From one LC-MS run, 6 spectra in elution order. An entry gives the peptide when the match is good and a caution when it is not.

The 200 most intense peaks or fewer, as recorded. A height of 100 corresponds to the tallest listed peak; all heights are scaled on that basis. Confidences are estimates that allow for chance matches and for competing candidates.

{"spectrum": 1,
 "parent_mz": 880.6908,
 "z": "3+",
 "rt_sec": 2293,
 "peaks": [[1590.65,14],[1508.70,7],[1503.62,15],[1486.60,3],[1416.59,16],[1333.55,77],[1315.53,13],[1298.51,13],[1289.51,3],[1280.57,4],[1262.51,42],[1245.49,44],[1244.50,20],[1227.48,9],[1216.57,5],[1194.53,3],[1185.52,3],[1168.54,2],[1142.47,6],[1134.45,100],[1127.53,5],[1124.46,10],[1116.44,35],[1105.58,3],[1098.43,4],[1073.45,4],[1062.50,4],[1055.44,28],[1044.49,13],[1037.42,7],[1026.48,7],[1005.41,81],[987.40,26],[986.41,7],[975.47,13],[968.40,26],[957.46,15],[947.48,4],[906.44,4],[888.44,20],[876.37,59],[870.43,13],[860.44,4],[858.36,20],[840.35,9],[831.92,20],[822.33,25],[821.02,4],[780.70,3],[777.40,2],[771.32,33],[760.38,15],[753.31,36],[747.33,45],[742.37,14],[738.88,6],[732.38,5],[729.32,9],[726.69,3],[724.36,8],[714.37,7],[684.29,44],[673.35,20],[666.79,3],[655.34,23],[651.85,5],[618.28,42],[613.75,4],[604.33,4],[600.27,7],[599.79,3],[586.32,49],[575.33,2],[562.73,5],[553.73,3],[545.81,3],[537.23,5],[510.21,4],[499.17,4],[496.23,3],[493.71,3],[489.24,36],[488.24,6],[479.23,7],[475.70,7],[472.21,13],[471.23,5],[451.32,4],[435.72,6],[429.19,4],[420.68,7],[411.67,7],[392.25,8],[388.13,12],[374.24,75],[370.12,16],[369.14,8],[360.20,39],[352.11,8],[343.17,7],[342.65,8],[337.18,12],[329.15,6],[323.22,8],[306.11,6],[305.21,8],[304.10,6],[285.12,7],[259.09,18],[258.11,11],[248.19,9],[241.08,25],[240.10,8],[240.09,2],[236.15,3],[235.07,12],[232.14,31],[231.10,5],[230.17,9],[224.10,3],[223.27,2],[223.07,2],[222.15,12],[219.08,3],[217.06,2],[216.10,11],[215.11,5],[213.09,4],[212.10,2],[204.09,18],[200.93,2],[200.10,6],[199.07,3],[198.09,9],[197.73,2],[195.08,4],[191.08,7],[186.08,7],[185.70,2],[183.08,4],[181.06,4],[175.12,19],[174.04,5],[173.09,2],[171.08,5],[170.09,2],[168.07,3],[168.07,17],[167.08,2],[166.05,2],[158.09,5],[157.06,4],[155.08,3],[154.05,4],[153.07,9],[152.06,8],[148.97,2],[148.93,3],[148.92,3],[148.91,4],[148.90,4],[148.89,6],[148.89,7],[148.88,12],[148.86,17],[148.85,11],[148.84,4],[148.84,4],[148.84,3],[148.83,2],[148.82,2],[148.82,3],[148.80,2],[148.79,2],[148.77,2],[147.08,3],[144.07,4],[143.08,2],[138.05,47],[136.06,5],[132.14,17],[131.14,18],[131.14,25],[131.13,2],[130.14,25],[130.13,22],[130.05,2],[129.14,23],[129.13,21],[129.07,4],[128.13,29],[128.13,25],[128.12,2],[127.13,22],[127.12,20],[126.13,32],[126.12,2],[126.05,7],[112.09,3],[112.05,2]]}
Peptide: [+304.2071]-S[+79.9663]PDSSQSSM[+15.9949]AQEEEEEEQGR [99%]
Identified fragments: 112.09 is imm. R-NH3, 126.12 is reporter ion, 126.13 is reporter ion, 127.12 is reporter ion, 127.13 is reporter ion, 128.12 is reporter ion, 128.13 is reporter ion, 128.13 is reporter ion, 129.13 is reporter ion, 129.14 is reporter ion, 130.13 is reporter ion, 130.14 is reporter ion, 131.13 is reporter ion, 131.14 is reporter ion, 131.14 is reporter ion, 132.14 is reporter ion, 158.09 is y1-NH3+, 175.12 is y1+, 191.08 is internal M[+15.9949]A-CO, 198.09 is internal SQ-H2O, 200.10 is internal AQ, 213.09 is internal PD, 215.11 is y2-NH3+, 216.10 is internal SQ, 217.06 is internal SM[+15.9949]-H2O, 219.08 is internal M[+15.9949]A, 231.10 is internal EE-CO, 232.14 is y2+, 235.07 is internal SM[+15.9949], 240.10 is internal QE-H2O, 241.08 is internal EE-H2O, 258.11 is internal QE, 259.09 is internal EE, 305.21 is cleaved tag, 306.11 is internal SM[+15.9949]A, 329.15 is internal AQE, 343.17 is y3-NH3+, 360.20 is y3+, 370.12 is internal EEE-H2O, 388.13 is internal EEE, 471.23 is y4-H2O+, 472.21 is b1+, 489.24 is y4+, 586.32 is b3-H3PO4+, 600.27 is y5-H2O+, 618.28 is y5+, 673.35 is b4-H3PO4+, 684.29 is b3+, 729.32 is y6-H2O+, 747.33 is y6+, 753.31 is b4-H2O+, 760.38 is b5-H3PO4+, 771.32 is b4+, 840.35 is b5-H2O+, 858.36 is b5+, 876.37 is y7+, 888.44 is b6-H3PO4+, 968.40 is b6-H2O+, 975.47 is b7-H3PO4+, 986.41 is b6+, 987.40 is y8-H2O+, 1005.41 is y8+, 1055.44 is b7-H2O+, 1062.50 is b8-H3PO4+, 1073.45 is b7+, 1116.44 is y9-H2O+, 1134.45 is y9+, 1142.47 is b8-H2O+, 1244.50 is y10-H2O+, 1245.49 is y10-NH3+, 1262.51 is y10+, 1280.57 is b10-H3PO4+, 1289.51 is b9-H2O+, 1315.53 is y11-H2O+, 1333.55 is y11+, 1416.59 is y12-CH4SO+, 1503.62 is y13-CH4SO+, 1590.65 is y14-CH4SO+

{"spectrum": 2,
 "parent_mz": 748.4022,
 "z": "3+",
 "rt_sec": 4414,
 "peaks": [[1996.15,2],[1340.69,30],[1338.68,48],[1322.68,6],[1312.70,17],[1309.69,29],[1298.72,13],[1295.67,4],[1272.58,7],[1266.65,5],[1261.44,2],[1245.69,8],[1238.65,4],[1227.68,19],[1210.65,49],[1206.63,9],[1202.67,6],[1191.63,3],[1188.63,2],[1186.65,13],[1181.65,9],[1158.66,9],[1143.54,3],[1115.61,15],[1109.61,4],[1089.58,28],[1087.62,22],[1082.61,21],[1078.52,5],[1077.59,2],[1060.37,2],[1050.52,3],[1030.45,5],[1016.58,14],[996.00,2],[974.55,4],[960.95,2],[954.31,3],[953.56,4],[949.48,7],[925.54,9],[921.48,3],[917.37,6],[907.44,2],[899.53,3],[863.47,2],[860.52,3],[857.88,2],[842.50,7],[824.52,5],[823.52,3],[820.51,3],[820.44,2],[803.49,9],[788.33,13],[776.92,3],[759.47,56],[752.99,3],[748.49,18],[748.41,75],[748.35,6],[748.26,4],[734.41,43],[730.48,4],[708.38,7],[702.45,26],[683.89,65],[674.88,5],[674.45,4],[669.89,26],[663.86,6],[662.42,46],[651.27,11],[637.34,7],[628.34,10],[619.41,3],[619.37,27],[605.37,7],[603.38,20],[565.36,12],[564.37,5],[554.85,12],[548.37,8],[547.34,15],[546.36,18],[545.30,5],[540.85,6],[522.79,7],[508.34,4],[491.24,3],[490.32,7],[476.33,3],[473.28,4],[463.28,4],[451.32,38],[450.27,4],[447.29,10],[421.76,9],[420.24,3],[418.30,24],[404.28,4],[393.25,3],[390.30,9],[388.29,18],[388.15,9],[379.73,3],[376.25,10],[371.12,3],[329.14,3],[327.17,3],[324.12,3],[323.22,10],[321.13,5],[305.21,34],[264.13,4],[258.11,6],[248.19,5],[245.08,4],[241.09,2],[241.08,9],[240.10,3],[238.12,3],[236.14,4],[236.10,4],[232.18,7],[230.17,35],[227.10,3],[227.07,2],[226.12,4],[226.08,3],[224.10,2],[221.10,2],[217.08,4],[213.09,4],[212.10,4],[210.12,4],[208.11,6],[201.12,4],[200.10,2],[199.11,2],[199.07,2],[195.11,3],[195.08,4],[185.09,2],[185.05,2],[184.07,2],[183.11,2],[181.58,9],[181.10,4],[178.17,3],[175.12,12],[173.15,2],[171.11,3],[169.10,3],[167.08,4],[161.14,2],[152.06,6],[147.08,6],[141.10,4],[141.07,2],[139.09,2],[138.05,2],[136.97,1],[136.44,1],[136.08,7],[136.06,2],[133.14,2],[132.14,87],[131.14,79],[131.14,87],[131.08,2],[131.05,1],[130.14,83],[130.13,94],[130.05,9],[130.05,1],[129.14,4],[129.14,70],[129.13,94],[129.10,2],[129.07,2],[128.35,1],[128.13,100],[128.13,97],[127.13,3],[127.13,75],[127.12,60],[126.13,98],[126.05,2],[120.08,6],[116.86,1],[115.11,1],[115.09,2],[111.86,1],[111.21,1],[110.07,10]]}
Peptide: [+304.2071]-AAVGVTGNDITT[+79.9663]PPNK[+304.2071] [98%]
Identified fragments: 126.13 is reporter ion, 127.12 is reporter ion, 127.13 is reporter ion, 127.13 is reporter ion, 128.13 is reporter ion, 128.13 is reporter ion, 129.13 is reporter ion, 129.14 is reporter ion, 129.14 is reporter ion, 130.13 is reporter ion, 130.14 is reporter ion, 131.14 is reporter ion, 131.14 is reporter ion, 132.14 is reporter ion, 133.14 is reporter ion, 305.21 is cleaved tag, 376.25 is b1+, 388.15 is internal TGND, 421.76 is y5-H3PO4++, 447.29 is b2+, 451.32 is y1+, 546.36 is b3+, 565.36 is y2+, 603.38 is b4+, 662.42 is y3+, 674.45 is a5+, 702.45 is b5+, 759.47 is y4+, 803.49 is b6+, 842.50 is b7-H2O+, 860.52 is b7+, 974.55 is b8+, 1089.58 is b9+, 1202.67 is b10+

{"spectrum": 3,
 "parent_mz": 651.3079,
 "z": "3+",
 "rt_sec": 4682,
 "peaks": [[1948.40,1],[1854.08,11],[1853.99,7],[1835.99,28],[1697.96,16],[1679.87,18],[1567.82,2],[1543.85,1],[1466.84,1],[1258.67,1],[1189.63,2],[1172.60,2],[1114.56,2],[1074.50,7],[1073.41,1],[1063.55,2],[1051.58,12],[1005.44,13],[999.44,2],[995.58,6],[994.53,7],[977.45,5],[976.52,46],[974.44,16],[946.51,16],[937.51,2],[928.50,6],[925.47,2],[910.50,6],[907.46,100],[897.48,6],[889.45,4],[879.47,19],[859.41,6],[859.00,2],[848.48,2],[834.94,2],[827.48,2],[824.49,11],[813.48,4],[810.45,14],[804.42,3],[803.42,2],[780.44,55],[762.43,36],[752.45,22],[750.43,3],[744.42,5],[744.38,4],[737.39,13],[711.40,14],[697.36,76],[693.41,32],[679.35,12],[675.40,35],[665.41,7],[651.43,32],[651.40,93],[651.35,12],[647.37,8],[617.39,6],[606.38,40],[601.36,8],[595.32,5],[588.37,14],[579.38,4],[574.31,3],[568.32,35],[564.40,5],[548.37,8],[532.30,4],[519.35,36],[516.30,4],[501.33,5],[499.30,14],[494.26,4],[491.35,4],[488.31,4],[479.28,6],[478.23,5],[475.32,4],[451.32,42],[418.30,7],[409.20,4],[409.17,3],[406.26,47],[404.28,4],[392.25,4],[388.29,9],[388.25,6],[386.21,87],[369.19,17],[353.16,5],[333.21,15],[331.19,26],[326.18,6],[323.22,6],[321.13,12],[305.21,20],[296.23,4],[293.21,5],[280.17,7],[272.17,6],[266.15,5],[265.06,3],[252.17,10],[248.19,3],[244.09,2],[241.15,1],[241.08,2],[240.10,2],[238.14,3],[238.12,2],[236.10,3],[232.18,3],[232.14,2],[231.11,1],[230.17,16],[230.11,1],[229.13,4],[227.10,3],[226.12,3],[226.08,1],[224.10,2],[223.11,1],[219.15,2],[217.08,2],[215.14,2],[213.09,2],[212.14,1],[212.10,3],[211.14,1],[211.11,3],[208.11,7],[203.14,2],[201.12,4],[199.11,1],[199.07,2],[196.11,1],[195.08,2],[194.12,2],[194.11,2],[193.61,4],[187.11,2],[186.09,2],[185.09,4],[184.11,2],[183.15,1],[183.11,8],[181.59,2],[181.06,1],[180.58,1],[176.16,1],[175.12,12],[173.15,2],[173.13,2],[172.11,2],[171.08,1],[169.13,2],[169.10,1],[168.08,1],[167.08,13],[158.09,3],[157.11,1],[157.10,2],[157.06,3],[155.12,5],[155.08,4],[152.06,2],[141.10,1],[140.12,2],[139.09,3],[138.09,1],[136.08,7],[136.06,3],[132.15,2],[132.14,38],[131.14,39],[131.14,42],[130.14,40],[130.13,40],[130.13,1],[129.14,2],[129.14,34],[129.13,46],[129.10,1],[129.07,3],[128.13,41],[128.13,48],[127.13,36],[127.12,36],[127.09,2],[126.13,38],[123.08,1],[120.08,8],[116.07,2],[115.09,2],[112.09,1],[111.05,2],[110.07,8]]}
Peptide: [+304.2071]-TISSS[+79.9663]PSIES[+79.9663]LPGGR [75%]; [+304.2071]-TISSSPS[+79.9663]IES[+79.9663]LPGGR [25%]
The peaks do not settle the modification site.
Identified fragments under the best match: 112.09 is imm. R-NH3, 126.13 is reporter ion, 127.12 is reporter ion, 127.13 is reporter ion, 128.13 is reporter ion, 128.13 is reporter ion, 129.13 is reporter ion, 129.14 is reporter ion, 129.14 is reporter ion, 130.13 is reporter ion, 130.13 is reporter ion, 130.14 is reporter ion, 131.14 is reporter ion, 131.14 is reporter ion, 132.14 is reporter ion, 132.15 is reporter ion, 157.11 is y1-H2O+, 158.09 is y1-NH3+, 175.12 is y1+, 193.61 is y4++, 194.11 is y4++ M+1, 212.10 is internal PGG, 232.14 is y2+, 305.21 is cleaved tag, 369.19 is y4-NH3+, 386.21 is y4+, 406.26 is b1+, 491.35 is a2+, 499.30 is y5+, 501.33 is b2-H2O+, 519.35 is b2+, 568.32 is y6-H3PO4+, 588.37 is b3-H2O+, 606.38 is b3+, 665.41 is a4+, 675.40 is b4-H2O+, 693.41 is b4+, 697.36 is y7-H3PO4+, 762.43 is b5-H3PO4+, 810.45 is y8-H3PO4+, 897.48 is y9-H3PO4+, 946.51 is b7-H3PO4+, 977.45 is y9-H2O+, 994.53 is y10-H3PO4+, 1074.50 is y10-H2O+

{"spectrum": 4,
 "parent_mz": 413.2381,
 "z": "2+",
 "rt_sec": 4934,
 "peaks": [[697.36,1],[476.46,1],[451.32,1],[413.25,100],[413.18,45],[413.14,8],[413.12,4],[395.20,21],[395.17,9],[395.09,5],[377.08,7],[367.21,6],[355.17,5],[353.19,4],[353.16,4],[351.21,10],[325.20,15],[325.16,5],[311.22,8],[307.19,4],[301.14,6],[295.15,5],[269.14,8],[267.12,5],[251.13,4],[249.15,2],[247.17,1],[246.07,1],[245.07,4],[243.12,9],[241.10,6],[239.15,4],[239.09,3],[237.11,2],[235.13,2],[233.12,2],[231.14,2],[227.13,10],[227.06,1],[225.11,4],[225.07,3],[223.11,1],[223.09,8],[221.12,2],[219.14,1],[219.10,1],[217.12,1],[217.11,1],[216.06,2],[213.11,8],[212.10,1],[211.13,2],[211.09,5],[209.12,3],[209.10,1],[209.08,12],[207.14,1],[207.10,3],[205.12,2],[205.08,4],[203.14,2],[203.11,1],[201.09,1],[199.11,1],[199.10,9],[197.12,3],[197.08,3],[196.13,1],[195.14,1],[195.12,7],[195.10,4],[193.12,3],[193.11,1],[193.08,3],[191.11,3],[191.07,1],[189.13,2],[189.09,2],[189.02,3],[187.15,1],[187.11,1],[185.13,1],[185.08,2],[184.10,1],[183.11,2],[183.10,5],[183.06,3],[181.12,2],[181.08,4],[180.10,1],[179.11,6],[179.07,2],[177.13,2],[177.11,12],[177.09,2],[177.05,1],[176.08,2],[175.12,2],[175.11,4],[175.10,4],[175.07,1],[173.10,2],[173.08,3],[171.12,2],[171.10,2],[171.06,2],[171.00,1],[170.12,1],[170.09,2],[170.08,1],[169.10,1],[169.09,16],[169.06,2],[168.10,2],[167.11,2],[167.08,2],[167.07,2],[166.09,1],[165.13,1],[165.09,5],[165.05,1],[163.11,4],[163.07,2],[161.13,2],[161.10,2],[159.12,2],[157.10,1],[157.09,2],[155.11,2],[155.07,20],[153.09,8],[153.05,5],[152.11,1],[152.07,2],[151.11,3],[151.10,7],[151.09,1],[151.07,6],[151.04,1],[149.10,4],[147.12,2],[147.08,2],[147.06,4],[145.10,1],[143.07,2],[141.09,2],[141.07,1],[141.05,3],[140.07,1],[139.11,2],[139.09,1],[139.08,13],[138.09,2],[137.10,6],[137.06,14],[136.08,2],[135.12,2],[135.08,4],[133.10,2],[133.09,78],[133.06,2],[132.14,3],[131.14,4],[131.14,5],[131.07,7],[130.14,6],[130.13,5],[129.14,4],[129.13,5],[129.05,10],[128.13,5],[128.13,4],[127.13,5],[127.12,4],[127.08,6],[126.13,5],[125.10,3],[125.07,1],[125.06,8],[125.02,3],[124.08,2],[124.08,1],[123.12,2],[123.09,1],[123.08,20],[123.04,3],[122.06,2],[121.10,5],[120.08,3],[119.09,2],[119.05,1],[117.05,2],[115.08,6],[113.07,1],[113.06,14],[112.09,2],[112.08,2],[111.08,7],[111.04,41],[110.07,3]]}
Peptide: [+42.0106]-PGRAGVAR [85%]; something unlisted [15%]
Identified fragments: 112.08 is a1+, 112.09 is imm. R-NH3, 126.13 is reporter ion, 127.12 is reporter ion, 127.13 is reporter ion, 128.13 is reporter ion, 128.13 is reporter ion, 129.13 is reporter ion, 129.14 is reporter ion, 130.13 is reporter ion, 130.14 is reporter ion, 131.14 is reporter ion, 131.14 is reporter ion, 132.14 is reporter ion, 140.07 is b1+, 169.10 is a2+, 175.12 is y1+, 325.20 is a3+, 353.19 is b3+

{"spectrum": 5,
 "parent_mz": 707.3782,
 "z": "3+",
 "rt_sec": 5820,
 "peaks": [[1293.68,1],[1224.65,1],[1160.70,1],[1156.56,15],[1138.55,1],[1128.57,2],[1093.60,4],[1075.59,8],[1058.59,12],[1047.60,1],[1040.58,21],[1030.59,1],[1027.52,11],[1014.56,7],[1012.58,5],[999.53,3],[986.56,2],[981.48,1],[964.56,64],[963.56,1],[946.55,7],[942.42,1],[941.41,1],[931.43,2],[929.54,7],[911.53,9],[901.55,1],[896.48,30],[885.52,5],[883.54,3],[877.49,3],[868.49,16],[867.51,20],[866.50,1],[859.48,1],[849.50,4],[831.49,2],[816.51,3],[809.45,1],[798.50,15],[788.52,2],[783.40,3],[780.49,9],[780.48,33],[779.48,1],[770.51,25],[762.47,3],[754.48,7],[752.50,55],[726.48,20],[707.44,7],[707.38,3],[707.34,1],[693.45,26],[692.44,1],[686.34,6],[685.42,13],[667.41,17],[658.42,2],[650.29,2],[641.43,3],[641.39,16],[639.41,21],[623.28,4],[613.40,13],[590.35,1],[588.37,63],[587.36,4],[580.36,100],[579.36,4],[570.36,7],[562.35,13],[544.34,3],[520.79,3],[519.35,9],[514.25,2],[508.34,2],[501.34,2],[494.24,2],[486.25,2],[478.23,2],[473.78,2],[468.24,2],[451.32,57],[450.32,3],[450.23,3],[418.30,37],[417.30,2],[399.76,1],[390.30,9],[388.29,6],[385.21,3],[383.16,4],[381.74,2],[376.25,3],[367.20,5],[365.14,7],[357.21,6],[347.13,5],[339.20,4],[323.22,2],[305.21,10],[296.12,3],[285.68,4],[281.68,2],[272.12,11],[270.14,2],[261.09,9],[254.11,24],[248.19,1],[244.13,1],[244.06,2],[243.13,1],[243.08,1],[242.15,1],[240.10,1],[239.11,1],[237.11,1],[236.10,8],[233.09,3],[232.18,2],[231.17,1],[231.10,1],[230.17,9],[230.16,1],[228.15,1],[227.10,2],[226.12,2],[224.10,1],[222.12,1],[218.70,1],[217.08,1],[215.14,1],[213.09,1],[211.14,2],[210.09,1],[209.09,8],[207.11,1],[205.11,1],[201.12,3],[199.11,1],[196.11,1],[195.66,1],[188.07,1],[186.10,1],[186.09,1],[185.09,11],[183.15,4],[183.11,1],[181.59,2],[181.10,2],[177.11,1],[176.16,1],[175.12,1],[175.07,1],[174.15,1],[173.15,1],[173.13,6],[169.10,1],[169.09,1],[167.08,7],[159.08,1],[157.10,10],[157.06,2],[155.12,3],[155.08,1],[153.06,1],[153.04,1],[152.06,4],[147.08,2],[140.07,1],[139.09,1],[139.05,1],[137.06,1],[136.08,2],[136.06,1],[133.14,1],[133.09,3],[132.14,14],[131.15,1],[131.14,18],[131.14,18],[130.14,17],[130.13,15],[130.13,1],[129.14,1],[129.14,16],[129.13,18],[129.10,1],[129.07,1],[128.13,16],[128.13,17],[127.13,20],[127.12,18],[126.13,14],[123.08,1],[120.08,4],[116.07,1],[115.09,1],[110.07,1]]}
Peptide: [+304.2071]-ITS[+79.9663]PLMEPSSIEK[+304.2071] [99%]
Identified fragments: 126.13 is reporter ion, 127.12 is reporter ion, 127.13 is reporter ion, 128.13 is reporter ion, 128.13 is reporter ion, 129.13 is reporter ion, 129.14 is reporter ion, 129.14 is reporter ion, 130.13 is reporter ion, 130.13 is reporter ion, 130.14 is reporter ion, 131.14 is reporter ion, 131.14 is reporter ion, 131.15 is reporter ion, 132.14 is reporter ion, 133.14 is reporter ion, 147.08 is internal SS-CO, 157.06 is internal SS-H2O, 157.10 is internal PS-CO, 167.08 is internal PS-H2O, 173.13 is internal SI-CO, 175.07 is internal SS, 183.11 is internal SI-H2O, 183.15 is internal PL-CO, 185.09 is internal PS, 186.10 is internal PS M+1, 199.11 is internal EP-CO, 201.12 is internal SI, 209.09 is internal EP-H2O, 210.09 is internal EP-H2O M+1, 211.14 is internal PL, 215.14 is internal IE-CO, 227.10 is internal EP, 233.09 is internal ME-CO, 243.08 is internal ME-H2O, 243.13 is internal IE, 254.11 is internal PSS-H2O, 261.09 is internal ME, 272.12 is internal PSS, 281.68 is y2-H2O++, 305.21 is cleaved tag, 381.74 is y4-H2O++, 385.21 is internal PSSI, 390.30 is a1+, 418.30 is b1+, 451.32 is y1+, 473.78 is y6-H2O++, 501.34 is b2-H2O+, 514.25 is internal PSSIE, 519.35 is b2+, 562.35 is y2-H2O+, 580.36 is y2+, 588.37 is b3-H3PO4+, 685.42 is b4-H3PO4+, 686.34 is b3+, 693.45 is y3+, 707.38 is parent+++, 762.47 is y4-H2O+, 780.48 is y4+, 783.40 is b4+, 798.50 is b5-H3PO4+, 849.50 is y5-H2O+, 867.51 is y5+, 868.49 is a5+, 896.48 is b5+, 929.54 is b6-H3PO4+, 946.55 is y6-H2O+, 964.56 is y6+, 999.53 is a6+, 1027.52 is b6+, 1058.59 is b7-H3PO4+, 1075.59 is y7-H2O+, 1093.60 is y7+, 1128.57 is a7+, 1138.55 is b7-H2O+, 1156.56 is b7+, 1224.65 is y8+

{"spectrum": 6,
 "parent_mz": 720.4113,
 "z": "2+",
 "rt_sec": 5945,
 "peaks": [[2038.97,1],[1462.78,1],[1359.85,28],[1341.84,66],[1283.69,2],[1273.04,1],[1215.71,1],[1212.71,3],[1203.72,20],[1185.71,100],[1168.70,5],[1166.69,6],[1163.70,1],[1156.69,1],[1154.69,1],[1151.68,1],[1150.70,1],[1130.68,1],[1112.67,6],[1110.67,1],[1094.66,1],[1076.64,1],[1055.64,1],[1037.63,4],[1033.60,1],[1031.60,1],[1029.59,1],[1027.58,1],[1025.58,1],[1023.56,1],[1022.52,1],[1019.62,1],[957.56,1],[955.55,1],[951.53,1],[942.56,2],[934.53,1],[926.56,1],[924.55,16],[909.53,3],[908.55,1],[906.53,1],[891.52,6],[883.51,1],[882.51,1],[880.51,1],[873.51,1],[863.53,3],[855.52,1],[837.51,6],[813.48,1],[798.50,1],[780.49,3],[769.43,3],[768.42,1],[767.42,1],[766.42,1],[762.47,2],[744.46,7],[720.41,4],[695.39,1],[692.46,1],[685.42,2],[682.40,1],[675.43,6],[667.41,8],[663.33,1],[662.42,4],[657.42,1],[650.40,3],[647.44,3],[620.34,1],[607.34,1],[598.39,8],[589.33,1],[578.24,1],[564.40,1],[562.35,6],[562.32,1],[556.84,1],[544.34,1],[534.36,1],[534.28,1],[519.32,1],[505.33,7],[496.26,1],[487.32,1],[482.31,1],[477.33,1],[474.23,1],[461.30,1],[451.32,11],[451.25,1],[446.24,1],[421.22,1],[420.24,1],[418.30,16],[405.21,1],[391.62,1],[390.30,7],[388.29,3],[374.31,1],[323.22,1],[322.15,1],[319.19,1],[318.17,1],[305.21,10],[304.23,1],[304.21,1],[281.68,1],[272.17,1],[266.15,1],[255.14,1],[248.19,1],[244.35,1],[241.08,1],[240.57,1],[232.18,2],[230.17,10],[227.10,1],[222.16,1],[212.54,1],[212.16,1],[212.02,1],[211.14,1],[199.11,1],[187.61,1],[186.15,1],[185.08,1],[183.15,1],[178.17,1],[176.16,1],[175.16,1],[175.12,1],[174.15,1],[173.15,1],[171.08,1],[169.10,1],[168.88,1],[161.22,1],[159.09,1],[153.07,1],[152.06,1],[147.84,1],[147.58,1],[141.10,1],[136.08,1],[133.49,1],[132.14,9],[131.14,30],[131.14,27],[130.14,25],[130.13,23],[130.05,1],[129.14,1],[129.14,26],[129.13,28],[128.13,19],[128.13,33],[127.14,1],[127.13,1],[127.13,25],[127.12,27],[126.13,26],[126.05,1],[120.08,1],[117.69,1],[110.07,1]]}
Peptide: [+304.2071]-LSGLS[+79.9663]FK[+304.2071] [99%]
Identified fragments: 120.08 is imm. F, 126.13 is reporter ion, 127.12 is reporter ion, 127.13 is reporter ion, 127.13 is reporter ion, 127.14 is reporter ion, 128.13 is reporter ion, 128.13 is reporter ion, 129.13 is reporter ion, 129.14 is reporter ion, 129.14 is reporter ion, 130.13 is reporter ion, 130.14 is reporter ion, 131.14 is reporter ion, 131.14 is reporter ion, 132.14 is reporter ion, 305.21 is cleaved tag, 390.30 is a1+, 418.30 is b1+, 451.32 is y1+, 477.33 is a2+, 487.32 is b2-H2O+, 505.33 is b2+, 534.36 is a3+, 544.34 is b3-H2O+, 562.35 is b3+, 598.39 is y2+, 647.44 is a4+, 657.42 is b4-H2O+, 667.41 is y3-H3PO4+, 675.43 is b4+, 720.41 is parent++, 744.46 is b5-H3PO4+, 780.49 is y4-H3PO4+, 837.51 is y5-H3PO4+, 891.52 is b6-H3PO4+, 924.55 is y6-H3PO4+, 1022.52 is y6+

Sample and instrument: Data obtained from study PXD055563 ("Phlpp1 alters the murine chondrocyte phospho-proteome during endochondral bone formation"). The sample is from Mus musculus. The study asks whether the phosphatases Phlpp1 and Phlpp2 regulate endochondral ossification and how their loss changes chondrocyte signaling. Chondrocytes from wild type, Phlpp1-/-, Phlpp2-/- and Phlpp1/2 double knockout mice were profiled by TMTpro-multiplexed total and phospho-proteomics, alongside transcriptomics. Sample conditions: material: chondrocytes; extract: phosphopeptide enriched (Fe-NTA); fraction: 11. Proteins were digested with trypsin. MS instrument: Orbitrap Fusion Lumos.